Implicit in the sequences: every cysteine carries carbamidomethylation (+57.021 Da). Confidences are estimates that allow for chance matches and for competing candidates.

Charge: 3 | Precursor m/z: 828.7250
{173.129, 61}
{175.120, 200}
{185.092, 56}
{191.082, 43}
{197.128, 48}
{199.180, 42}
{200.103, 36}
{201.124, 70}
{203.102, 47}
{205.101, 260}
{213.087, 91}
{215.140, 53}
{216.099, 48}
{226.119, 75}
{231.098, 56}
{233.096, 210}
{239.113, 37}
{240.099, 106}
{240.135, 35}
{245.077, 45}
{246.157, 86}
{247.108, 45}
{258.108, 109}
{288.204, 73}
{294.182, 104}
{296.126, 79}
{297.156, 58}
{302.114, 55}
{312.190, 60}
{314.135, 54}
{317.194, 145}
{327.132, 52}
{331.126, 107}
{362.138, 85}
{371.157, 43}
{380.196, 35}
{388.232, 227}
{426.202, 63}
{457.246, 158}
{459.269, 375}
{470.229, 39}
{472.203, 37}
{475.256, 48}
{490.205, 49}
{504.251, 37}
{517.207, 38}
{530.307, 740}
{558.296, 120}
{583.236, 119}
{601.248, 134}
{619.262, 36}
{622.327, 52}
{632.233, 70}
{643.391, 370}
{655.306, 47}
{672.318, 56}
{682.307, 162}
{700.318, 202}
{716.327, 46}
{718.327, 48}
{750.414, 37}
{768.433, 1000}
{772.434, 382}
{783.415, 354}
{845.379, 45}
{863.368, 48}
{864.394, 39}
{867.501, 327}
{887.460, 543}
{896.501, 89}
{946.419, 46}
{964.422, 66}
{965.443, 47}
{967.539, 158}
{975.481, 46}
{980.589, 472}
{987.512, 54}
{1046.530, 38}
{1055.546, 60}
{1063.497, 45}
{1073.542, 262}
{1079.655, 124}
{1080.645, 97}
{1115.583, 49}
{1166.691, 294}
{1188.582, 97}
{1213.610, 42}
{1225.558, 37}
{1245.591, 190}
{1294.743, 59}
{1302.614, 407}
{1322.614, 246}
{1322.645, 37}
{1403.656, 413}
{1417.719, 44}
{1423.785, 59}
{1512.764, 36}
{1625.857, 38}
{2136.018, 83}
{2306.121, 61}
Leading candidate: ETTEGTVYTVTGGDWDEIAAAAAR
Match confidence: 0.99
Next best: -
Modifications: none; Chemical formula: C106H162N28O41; Precursor mass error: +3.2 ppm; Intensity explained: 43%; Bond coverage: 16 of 23; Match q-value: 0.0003; Protein's organism: Streptomyces rimosus; Precursor neutral mass: 2483.153 Da; Residues whose order the peaks leave open: E1-T2, T3-T6, Y8-V10, G13-D14
Identified fragments:
* 175.120 = y1
* 246.157 = y2
* 317.194 = y3
* 388.232 = y4
* 459.269 = y5
* 530.307 = y6
* 643.391 = y7
* 772.434 = y8
* 887.460 = y9
* 1073.542 = y10
* 1245.591 = y12
* 1302.614 = y13
* 1403.656 = y14
* 231.098 = b2
* 619.262 = b6
* 718.327 = b7
* 213.087 = b2-H2O
* 314.135 = b3-H2O
* 601.248 = b6-H2O
* 700.318 = b7-H2O
* 964.422 = b9-H2O
* 1063.497 = b10-H2O
* 203.102 = a2
* 173.129 = internal TV-CO
* 201.124 = internal TV
* 216.099 = internal TGG
* 245.077 = internal DE
* 302.114 = internal DW
* 331.126 = internal TGGD

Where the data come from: The sample material stems from Streptomyces rimosus subsp. rimosus. Recorded for this sample: material: cells. Proteins were cut into peptides with trypsin. The mass spectrometer used for acquisition was Q Exactive HF. Fragment peaks have been charge-reduced to 1+ wherever their charge could be determined.